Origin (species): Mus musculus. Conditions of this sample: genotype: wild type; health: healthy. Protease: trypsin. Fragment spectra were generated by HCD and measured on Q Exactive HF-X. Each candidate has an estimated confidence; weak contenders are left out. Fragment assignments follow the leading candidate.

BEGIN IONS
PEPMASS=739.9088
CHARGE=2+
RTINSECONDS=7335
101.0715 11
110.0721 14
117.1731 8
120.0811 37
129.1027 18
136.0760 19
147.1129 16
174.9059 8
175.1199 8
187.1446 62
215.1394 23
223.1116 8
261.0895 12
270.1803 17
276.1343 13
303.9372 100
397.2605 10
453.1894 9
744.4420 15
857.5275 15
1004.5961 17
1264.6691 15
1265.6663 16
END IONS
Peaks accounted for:
y(1): 147.1129
y(3): 397.2605
y(6): 744.4420
y(7): 857.5275
y(8): 1004.5961
y(10): 1264.6691
b(2): 215.1394
y(1)-H2O: 129.1027
a(2): 187.1446
ME internal: 261.0895
Imm-H: 110.0721
Imm-F: 120.0811
y(10) iso1: 1265.6663
Sequence: TIMEFLSFLHLK
Estimated confidence: almost certain, 99%
Calculated monoisotopic mass: 1477.8003 Da
Backbone bonds with an ion: 6 of 11
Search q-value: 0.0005
Protein match: Galanin peptides (Gal, P47212)
Residues the ladder does not order: T1-I2, M3-E4, S7-L9, H10-L11